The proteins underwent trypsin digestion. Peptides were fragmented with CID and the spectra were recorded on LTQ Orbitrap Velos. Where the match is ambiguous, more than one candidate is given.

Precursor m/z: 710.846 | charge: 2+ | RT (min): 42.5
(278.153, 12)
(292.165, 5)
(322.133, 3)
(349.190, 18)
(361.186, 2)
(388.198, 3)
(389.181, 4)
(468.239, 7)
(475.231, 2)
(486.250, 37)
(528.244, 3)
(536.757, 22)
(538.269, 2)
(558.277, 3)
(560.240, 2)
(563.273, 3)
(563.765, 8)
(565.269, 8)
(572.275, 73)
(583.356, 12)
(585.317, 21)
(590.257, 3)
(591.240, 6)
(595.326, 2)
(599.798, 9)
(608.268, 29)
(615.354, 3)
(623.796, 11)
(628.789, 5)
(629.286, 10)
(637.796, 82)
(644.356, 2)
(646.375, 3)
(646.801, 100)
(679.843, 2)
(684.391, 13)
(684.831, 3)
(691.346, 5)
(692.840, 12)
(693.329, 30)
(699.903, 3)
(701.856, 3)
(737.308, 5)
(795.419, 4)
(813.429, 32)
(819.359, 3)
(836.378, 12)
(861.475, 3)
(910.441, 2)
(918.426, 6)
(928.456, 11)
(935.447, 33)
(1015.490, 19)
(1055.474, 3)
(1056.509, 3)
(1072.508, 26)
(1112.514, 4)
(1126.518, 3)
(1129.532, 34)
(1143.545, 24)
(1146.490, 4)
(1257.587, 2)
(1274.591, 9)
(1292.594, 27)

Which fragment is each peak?
278.15 = y2 +MK; 349.19 = y3 +A; 486.25 = y4 +H; 585.32 = y5 +V; 684.39 = y6 +V; 813.43 = y7 +E; 928.46 = y8 +D; 1015.49 = y9 +S; 1129.53 = y10 +N; 565.27 = y10²⁺; 1292.59 = y11 +Y; 646.80 = y11²⁺; 292.17 = b2 +KY; 608.27 = b5 +NSD; 737.31 = b6 +E; 836.38 = b7 +V; 935.45 = b8 +V; 1072.51 = b9 +H; 536.76 = b9²⁺; 1143.55 = b10 +A; 572.28 = b10²⁺; 1274.59 = b11 +M; 637.80 = b11²⁺; 468.24 = y4-H2O; 795.42 = y7-H2O; 910.44 = y8-H2O; 1112.51 = y10-NH3; 388.20 = b3-H2O; 389.18 = b3-NH3; 475.23 = b4-H2O; 590.26 = b5-H2O; 591.24 = b5-NH3; 819.36 = b7-NH3; 918.43 = b8-NH3; 1055.47 = b9-NH3; 528.24 = b9-NH3²⁺; 1126.52 = b10-NH3; 563.27 = b10-H2O²⁺; 563.77 = b10-NH3²⁺; 628.79 = b11-H2O²⁺; 629.29 = b11-NH3²⁺

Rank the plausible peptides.
KYNSDEVVHAMK (confidence 0.99)

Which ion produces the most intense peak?
mz=646.801; ion=y11²⁺; description=the last 11 residues (YNSDEVVHAMK), charge 2+